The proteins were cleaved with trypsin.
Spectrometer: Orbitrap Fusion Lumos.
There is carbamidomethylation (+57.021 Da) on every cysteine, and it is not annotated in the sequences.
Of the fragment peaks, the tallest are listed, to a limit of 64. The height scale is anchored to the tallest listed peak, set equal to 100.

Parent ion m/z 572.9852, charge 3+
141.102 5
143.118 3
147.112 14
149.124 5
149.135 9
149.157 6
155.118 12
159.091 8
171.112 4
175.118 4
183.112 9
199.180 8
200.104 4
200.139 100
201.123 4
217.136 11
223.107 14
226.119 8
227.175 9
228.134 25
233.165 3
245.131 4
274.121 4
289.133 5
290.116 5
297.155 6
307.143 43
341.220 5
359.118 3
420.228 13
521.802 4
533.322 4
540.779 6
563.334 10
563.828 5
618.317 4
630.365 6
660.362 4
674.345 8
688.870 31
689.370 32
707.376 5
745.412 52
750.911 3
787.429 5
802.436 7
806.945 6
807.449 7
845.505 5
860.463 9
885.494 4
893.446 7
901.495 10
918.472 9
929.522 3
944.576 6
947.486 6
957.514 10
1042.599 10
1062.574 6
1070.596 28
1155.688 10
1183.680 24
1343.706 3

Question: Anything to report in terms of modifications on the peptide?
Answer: None.

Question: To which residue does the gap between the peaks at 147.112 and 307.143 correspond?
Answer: The step is 160.031; cysteine (C) with carbamidomethylation has residue mass 160.031 and matches it.

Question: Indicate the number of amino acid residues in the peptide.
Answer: Number of residues: 15.

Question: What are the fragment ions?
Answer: 143.118 -> internal LG-CO | 147.112 -> y1 | 171.112 -> internal LG | 183.112 -> internal TV-H2O | 199.180 -> internal IL-CO | 200.139 -> a2 | 201.123 -> internal TV | 227.175 -> internal IL | 228.134 -> b2 | 274.121 -> internal IC | 289.133 -> y2-H2O | 290.116 -> y2-NH3 | 307.143 -> y2 | 341.220 -> b3 | 420.228 -> y3 | 630.365 -> y5 | 660.362 -> y11 2+ | 688.870 -> y12 2+ | 689.370 -> y12 2+ iso1 | 745.412 -> y13 2+ | 802.436 -> b8 | 1062.574 -> y8

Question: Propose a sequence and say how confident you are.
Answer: NILGGTVFREPIICK (confidence 99%)

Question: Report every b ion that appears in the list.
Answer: b2, b3 and b8.

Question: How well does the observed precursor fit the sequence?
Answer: The expected m/z is 572.9870, making the error -3.2 ppm.

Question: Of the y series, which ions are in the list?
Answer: y1, y2, y3, y5, y8, y11, y12 and y13.

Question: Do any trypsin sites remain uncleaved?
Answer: Uncut after R9; total 1.